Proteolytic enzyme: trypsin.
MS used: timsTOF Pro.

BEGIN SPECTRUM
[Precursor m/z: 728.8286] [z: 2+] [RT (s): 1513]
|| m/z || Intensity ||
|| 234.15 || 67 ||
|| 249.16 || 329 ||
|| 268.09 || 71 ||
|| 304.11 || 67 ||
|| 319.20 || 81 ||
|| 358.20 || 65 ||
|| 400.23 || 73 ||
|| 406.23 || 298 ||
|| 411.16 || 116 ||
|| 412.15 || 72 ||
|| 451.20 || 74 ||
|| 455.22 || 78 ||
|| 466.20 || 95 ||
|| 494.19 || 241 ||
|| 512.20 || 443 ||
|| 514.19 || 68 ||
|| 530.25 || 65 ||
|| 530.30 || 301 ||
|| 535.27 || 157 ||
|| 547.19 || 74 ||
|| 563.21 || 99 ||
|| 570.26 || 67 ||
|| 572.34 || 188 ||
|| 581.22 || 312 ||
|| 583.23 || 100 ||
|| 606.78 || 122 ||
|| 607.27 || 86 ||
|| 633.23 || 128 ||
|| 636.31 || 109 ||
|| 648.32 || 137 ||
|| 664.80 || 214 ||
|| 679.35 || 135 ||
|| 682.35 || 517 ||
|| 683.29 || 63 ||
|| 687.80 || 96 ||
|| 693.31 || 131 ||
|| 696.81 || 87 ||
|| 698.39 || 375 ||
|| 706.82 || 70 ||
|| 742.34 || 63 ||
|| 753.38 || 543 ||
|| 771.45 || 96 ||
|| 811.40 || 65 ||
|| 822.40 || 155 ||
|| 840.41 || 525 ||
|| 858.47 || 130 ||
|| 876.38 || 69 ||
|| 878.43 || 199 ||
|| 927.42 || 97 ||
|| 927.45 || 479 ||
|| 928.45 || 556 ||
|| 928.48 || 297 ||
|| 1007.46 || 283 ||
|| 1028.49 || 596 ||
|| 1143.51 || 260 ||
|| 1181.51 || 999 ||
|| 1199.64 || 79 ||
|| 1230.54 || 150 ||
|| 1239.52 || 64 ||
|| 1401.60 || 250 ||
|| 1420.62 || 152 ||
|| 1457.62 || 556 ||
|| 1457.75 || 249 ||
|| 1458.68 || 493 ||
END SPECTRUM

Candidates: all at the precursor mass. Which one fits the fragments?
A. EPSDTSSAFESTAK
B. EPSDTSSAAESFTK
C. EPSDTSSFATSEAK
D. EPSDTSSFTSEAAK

Option: A; peptide: EPSDTSSAFESTAK. Compare the matched b and y ions: 11 for A, 7 for B, 8 for C and 7 for D.

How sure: confident
Fragment matches: 304.11 internal SDT, 319.20 y3, 406.23 y4, 411.16 b4-H2O, 455.22 y9-H2O^2+, 512.20 b5-H2O, 535.27 y5, 606.78 y12-H2O^2+, 607.27 y12-NH3^2+, 682.35 y6, 753.38 y7, 822.40 y8-H2O, 840.41 y8, 927.45 y9, 928.45 y9 13C, 1028.49 y10, 1143.51 y11, 1230.54 y12, 1239.52 b12